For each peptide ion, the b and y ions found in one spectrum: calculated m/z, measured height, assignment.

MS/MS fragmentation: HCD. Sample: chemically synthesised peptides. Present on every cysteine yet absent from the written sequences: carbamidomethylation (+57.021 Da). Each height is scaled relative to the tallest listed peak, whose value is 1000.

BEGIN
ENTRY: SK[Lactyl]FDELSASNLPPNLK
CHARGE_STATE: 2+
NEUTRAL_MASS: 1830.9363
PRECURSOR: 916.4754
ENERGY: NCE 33
1544.796, 49 y14; 1397.727, 39 y13; 1153.658, 75 y11; 1040.573, 179 y10;
953.541, 73 y9; 882.504, 61 y8; 795.472, 39 y7; 792.377, 17 b6;
681.429, 46 y6; 679.293, 32 b5; 568.345, 1000 y5; 550.251, 44 b4;
471.293, 138 y4; 435.224, 83 b3; 374.240, 16 y3; 288.155, 307 b2;
260.197, 97 y2; 147.113, 102 y1
END

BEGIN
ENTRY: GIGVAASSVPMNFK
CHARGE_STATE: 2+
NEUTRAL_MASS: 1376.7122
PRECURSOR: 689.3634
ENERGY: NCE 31
1150.593, 22 y11; 1051.524, 294 y10; 980.487, 317 y9; 909.450, 122 y8;
822.418, 154 y7; 735.386, 110 y6; 643.341, 42 b8; 636.317, 1000 y5;
539.265, 62 y4; 469.277, 22 b6; 408.224, 99 y3; 398.240, 124 b5;
327.203, 102 b4; 294.181, 134 y2; 228.134, 582 b3; 171.113, 339 b2;
147.113, 74 y1
END

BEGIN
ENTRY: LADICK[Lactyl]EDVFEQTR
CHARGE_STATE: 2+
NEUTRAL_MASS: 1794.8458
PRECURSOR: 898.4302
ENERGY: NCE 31
1611.732, 6 y12; 1383.621, 46 y10; 1263.593, 31 b10; 1223.590, 394 y9;
1023.474, 592 y8; 902.429, 13 b7; 894.432, 328 y7; 841.888, 54 y13++;
779.405, 229 y6; 760.851, 19 b12++; 696.821, 9 b11++; 680.336, 325 y5;
632.300, 29 b10++; 558.766, 19 b9++; 533.268, 188 y4; 451.718, 90 b7++;
413.239, 249 b4; 404.225, 239 y3; 300.155, 1000 b3; 276.167, 302 y2;
185.128, 287 b2; 175.119, 524 y1
END

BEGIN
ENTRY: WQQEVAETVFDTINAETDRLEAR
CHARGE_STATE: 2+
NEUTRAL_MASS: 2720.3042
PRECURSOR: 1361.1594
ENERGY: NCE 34
1388.713, 863 y12; 1268.120, 198 y22++; 1204.090, 143 y21++; 1075.540, 265 y19++;
990.487, 201 y17++; 925.966, 286 y16++; 860.458, 230 y7; 694.860, 708 y12++;
671.315, 208 b5; 644.384, 941 y5; 572.246, 251 b4; 488.283, 405 y4;
443.204, 223 b3; 315.145, 524 b2; 246.156, 1000 y2; 175.119, 653 y1
END

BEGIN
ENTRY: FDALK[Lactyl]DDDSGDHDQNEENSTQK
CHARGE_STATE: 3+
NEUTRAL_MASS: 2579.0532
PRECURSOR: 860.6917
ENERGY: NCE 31
1588.647, 33 y14; 1501.615, 63 y13; 1444.594, 16 y12; 1251.501, 11 b11;
1192.508, 11 y10; 1159.486, 185 y20++; 1123.968, 187 y19++; 1077.481, 67 y9;
1067.426, 560 y18++; 1059.412, 78 b18++; 992.421, 40 b8; 967.368, 523 y17++;
949.422, 67 y8; 909.854, 184 y16++; 852.341, 118 y15++; 835.379, 17 y7;
794.827, 178 y14++; 751.311, 122 y13++; 706.337, 224 y6; 665.287, 58 y11++;
647.340, 44 b5; 626.254, 6 b11++; 577.294, 92 y5; 475.215, 27 y8++;
463.251, 147 y4; 447.224, 154 b4; 376.219, 65 y3; 334.140, 1000 b3;
275.171, 129 y2; 263.103, 693 b2; 147.113, 334 y1
END

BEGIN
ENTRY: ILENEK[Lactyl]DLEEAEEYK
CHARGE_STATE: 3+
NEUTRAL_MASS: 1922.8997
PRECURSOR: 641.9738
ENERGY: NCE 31
1325.611, 18 y10; 1156.573, 31 b9; 1125.495, 44 y9; 1027.531, 109 b8;
1010.468, 34 y8; 914.447, 232 b7; 905.915, 18 y14++; 897.384, 279 y7;
784.852, 21 y12++; 768.341, 483 y6; 663.309, 23 y10++; 639.298, 315 y5;
599.304, 196 b5; 568.261, 336 y4; 470.261, 82 b4; 457.727, 21 b7++;
439.219, 297 y3; 356.218, 106 b3; 310.176, 637 y2; 227.175, 231 b2;
147.113, 1000 y1
END